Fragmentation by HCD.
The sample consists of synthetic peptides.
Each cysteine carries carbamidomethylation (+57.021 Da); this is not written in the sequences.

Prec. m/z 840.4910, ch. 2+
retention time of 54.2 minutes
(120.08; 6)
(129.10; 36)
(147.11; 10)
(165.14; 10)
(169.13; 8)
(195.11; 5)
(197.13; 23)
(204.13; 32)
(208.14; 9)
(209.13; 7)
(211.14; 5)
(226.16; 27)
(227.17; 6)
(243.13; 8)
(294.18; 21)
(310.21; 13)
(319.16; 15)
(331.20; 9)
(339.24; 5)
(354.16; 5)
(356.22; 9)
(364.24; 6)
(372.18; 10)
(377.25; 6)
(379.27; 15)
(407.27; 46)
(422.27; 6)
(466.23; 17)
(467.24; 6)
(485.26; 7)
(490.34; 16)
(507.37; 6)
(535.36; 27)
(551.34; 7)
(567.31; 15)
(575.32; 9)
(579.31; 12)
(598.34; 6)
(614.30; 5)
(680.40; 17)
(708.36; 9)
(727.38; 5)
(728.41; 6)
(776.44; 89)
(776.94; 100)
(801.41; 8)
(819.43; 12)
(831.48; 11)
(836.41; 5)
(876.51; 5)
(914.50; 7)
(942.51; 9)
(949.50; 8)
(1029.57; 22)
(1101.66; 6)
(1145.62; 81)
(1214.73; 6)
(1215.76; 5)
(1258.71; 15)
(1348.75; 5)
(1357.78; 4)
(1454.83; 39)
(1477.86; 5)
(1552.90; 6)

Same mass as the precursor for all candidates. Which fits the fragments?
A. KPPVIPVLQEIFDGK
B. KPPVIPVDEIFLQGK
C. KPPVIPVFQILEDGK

(A)
Matching b and y ions: 18 for A, 11 for B and 12 for C.

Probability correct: 99%
Ion assignments:
ion	m/z
y1+	147.11
y2+	204.13
y3+	319.16
y4+	466.23
y5+	579.31
y6+	708.36
y7+	836.41
y8+	949.50
y10+	1145.62
y11+	1258.71
y12+	1357.78
y13+	1454.83
y14++	776.44
b2+	226.16
b4+	422.27
b5+	535.36
b10+	1101.66
b10++	551.34
y1-H2O+	129.10
b2-H2O+	208.14
b2-NH3+	209.13
a5+	507.37
precursor-H2O++	831.48
int(PV-CO)	169.13
int(PP)	195.11
int(PV)	197.13
int(IP)	211.14
int(EI)	243.13
int(PPV)	294.18
int(PVI)	310.21
int(PPVI)	407.27
int(PVLQE)	567.31
int(PVLQEI)	680.40
F immonium	120.08
y14++ isotope	776.94